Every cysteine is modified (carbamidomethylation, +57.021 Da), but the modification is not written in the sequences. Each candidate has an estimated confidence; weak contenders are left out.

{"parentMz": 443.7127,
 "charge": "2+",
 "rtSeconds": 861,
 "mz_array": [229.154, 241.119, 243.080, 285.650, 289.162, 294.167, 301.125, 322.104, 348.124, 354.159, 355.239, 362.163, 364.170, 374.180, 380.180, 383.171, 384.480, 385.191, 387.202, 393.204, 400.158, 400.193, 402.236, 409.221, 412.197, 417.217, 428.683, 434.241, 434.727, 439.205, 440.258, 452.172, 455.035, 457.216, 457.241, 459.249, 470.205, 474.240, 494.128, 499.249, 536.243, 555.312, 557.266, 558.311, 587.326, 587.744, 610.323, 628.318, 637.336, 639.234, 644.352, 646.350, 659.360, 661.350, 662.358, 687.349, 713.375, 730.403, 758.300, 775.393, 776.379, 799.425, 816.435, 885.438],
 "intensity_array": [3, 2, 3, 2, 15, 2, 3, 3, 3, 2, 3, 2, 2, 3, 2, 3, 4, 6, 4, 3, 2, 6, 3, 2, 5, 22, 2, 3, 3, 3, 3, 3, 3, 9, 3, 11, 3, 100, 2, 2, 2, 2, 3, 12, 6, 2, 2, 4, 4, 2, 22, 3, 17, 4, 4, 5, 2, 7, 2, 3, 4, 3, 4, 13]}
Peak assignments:
- 474.240: y5
- 644.352: y7
- 417.217: y4
- 289.162: y3
- 457.216: y5-NH3
- 400.193: y4-NH3
- 587.326: y6
- 243.080: b2
- 775.393: y8
- 470.205: b5
- 285.650: y6-NH3 2+
- 294.167: y6 2+
ID: [-17.0265]-QMGLGQGGR
Chance of being right: 99%
Monoisotopic mass: 885.4127 Da; Error: -2.1 ppm; Cleavages seen: 6 of 8; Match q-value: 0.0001; From protein: ROS/MUCR transcriptional regulator MucR2 (mucR2, A0A0H3C684); Protein positions: 124-132; Taxon: Caulobacter vibrioides; Residues the ladder does not order: G7-R9

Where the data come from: The sample under study is from Caulobacter vibrioides NA1000. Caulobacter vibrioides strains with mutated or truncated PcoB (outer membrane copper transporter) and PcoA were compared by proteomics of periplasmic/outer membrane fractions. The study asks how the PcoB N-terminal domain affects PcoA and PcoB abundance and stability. Sample conditions: strain: NA1000; medium: PYE. The sample was digested using trypsin. Measurements were performed with timsTOF Pro as the instrument.